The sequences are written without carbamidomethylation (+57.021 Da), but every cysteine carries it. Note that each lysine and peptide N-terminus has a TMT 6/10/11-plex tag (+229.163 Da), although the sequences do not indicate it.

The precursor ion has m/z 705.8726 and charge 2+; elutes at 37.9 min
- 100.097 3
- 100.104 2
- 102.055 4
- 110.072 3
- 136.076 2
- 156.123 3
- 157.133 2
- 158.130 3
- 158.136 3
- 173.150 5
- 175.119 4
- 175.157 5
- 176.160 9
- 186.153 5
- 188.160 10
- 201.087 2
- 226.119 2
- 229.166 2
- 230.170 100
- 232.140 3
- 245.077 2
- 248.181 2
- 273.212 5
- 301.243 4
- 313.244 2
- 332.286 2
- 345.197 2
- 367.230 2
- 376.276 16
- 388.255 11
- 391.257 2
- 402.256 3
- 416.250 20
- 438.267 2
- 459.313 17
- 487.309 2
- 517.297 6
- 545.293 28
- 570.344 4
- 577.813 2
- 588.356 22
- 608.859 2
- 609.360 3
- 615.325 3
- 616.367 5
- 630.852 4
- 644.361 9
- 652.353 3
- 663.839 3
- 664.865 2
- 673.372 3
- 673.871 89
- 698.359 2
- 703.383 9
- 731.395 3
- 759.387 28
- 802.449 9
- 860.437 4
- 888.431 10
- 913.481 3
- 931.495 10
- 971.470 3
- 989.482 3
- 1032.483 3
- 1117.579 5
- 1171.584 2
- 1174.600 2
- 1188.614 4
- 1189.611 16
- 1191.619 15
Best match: WEVDEM[+15.9949]K (99%)
Mods: oxidation on M6 | Formula: C57[13C]8H101N11[15N]2O19S | Bonds covered: 6 of 6 | Species: Mus musculus
Interpreted peaks:
376.28	y_1
652.35	y_3
416.25	b_1
545.29	b_2
644.36	b_3
759.39	b_4
888.43	b_5
459.31	y_2-CH4SO
588.36	y_3-CH4SO
703.38	y_4-CH4SO
802.45	y_5-CH4SO
931.50	y_6-CH4SO
971.47	b_6-CH4SO
388.26	a_1
517.30	a_2
616.37	a_3
731.40	a_4
860.44	a_5
673.87	parent-CH4SO^2
102.06	E immonium
230.17	intact tag

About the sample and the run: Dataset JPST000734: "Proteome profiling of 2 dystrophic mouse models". Source species: Mus musculus. Recorded for this sample: strain: C57BL/6 background; material: tibialis anterior muscle; health: mixed: healthy and Duchenne muscular dystrophy models; multiplexed genotypes: wild type, mdx, mdx52 (3 mice each); fraction: IEF fraction 27. Proteolytic enzyme: trypsin. Fragmentation: HCD; instrument: Q Exactive.